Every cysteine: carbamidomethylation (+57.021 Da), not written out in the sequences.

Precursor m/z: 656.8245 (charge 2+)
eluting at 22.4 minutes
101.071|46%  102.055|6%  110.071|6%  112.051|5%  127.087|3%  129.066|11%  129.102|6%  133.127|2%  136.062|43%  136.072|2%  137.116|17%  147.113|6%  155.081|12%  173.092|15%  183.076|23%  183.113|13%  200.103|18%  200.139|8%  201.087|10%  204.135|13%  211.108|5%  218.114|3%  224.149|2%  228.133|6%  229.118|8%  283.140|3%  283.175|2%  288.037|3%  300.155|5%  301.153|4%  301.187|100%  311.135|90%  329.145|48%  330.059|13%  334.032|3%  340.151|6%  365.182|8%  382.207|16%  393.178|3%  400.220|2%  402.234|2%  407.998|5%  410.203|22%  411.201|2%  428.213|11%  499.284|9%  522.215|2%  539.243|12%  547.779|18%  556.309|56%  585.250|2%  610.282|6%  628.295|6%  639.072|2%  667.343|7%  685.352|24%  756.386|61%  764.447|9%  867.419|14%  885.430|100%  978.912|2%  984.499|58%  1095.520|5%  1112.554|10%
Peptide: Q[Deamidated]AQVEAEGPTPGK (prob. 99%)
Formula: C55H89N15O22 | Theoretical neutral mass: 1311.6307 Da | Explained intensity: 82% | Backbone bonds with an ion: 11 of 12 | Precursor neutral mass: 1311.634 Da | Residues the ladder does not order: Q1-A2
Peak labels:
- 147.113: y1
- 204.135: y2
- 301.187: y3
- 402.234: y4
- 499.284: y5
- 556.309: y6
- 685.352: y7
- 756.386: y8
- 885.430: y9
- 984.499: y10
- 1112.554: y11
- 201.087: b2
- 329.145: b3
- 428.213: b4
- 628.295: b6
- 129.102: y1-H2O
- 283.175: y3-H2O
- 667.343: y7-H2O
- 867.419: y9-H2O
- 1095.520: y11-NH3
- 547.779: y11-H2O++
- 183.076: b2-H2O
- 311.135: b3-H2O
- 410.203: b4-H2O
- 539.243: b5-H2O
- 610.282: b6-H2O
- 102.055: a1
- 173.092: a2
- 301.153: a3
- 400.220: a4
- 127.087: internal GP-CO
- 155.081: internal GP
- 200.103: internal AQ
- 200.139: internal QV-CO
- 211.108: internal VE-H2O
- 228.133: internal QV
- 229.118: internal VE
- 300.155: internal VEA
- 101.071: immonium Q

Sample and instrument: The biological source of the sample is Homo sapiens. Experimental condition: extract: whole proteome; method: triplex SILAC (light/medium/heavy), basic reversed-phase fractionation, Q Exactive; silac mix: light DMSO, medium lenalidomide 1 uM, heavy lenalidomide 10 uM; fraction: 04. The peptide ions were fragmented by HCD.